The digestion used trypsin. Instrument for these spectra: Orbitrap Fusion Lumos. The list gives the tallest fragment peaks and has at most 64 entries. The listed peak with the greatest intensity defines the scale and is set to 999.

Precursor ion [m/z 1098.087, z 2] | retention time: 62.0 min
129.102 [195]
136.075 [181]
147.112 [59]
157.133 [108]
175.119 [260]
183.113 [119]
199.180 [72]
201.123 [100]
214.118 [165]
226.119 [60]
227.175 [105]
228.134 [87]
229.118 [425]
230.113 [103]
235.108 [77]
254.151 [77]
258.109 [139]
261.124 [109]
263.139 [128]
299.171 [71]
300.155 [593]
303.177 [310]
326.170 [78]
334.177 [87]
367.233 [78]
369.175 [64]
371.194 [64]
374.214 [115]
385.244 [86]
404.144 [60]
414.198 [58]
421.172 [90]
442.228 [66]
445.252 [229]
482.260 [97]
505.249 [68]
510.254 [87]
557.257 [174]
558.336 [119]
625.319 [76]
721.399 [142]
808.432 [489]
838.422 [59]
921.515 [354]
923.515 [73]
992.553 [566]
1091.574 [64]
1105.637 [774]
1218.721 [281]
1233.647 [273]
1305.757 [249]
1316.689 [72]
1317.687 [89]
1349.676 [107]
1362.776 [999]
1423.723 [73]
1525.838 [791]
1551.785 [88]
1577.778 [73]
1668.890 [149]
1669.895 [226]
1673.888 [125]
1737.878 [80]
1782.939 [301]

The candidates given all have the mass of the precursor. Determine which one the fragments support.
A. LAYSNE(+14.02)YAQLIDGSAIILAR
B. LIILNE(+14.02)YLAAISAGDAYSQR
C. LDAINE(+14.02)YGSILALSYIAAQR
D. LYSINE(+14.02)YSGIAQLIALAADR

Select C (LDAINE(+14.02)YGSILALSYIAAQR). The number of matched b and y ions is 1 for A, 3 for B, 18 for C and 1 for D.

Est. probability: 0.90
Fragment matches: 136.08: imm Y, 175.12: y1, 199.18: IL-CO internal, 201.12: a2, 227.18: IL internal, 228.13: IN internal, 229.12: b2, 230.11: NE(+14.02)-CO internal, 258.11: NE(+14.02) internal, 299.17: AIN internal, 300.16: b3, 303.18: y2, 371.19: INE(+14.02) internal, 374.21: y3, 385.24: SILA internal, 414.20: DAIN internal, 421.17: NE(+14.02)Y internal, 442.23: AINE(+14.02) internal, 445.25: y4, 510.25: b5-NH3, 558.34: y5, 721.40: y6, 808.43: y7, 921.52: y8, 992.55: y9, 1105.64: y10, 1218.72: y11, 1305.76: y12, 1362.78: y13, 1525.84: y14, 1668.89: y15, 1669.90: y15 13C, 1782.94: y16